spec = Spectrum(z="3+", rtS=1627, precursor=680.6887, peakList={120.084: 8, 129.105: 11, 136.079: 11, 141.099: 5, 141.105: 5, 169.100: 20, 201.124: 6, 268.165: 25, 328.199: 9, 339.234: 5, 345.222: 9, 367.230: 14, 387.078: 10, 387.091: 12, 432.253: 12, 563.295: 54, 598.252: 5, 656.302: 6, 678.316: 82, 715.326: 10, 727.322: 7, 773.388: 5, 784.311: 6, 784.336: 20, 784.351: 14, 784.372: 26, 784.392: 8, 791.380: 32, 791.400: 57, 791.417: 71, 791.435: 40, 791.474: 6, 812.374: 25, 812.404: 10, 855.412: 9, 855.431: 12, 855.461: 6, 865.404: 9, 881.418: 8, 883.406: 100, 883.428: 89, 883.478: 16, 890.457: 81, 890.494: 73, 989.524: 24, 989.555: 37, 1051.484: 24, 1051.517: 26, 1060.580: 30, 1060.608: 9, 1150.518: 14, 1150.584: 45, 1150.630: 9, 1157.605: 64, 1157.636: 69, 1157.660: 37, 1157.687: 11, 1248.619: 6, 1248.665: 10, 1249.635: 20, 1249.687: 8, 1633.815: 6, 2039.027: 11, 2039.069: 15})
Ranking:
1. APKGDEEGVPAVVIDMSGLR: near certain
PTMs: none; Formula: C87H146N24O30S; Error: +4.2 ppm; Cleavages seen: 12 of 19; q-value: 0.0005; From protein: Plastin-2 (LCP1, P13796); Position in protein: 307-326; Species: Homo sapiens
Matched peaks:
a2: 141.105
b2: 169.100
internal VPA: 268.165
y3-NH3: 328.199
y3: 345.222
internal VPAV: 367.230
y4: 432.253
y5: 563.295
y6: 678.316
b7: 727.322
y7-H2O: 773.388
b8: 784.351
y7: 791.400
b9-H2O: 865.404
b9: 883.406
y8: 890.494
y9: 989.555
b11: 1051.517
y10: 1060.580
b12: 1150.584
y11: 1157.636
b13: 1249.635

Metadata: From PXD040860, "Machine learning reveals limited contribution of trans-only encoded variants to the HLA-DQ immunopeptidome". The sample material stems from Homo sapiens. Sample conditions: run type: fraction series; strain: IHW09090; material: HLA-homozygous B lymphoblastoid cells; medium: RPMI with 15% fetal bovine serum and sodium pyruvate; extract: HLA-DQ-bound peptides (SPVL3 antibody affinity eluate); fraction: RP-HPLC fraction 24. No protease was used to prepare these peptides. Recorded on TripleTOF 5600.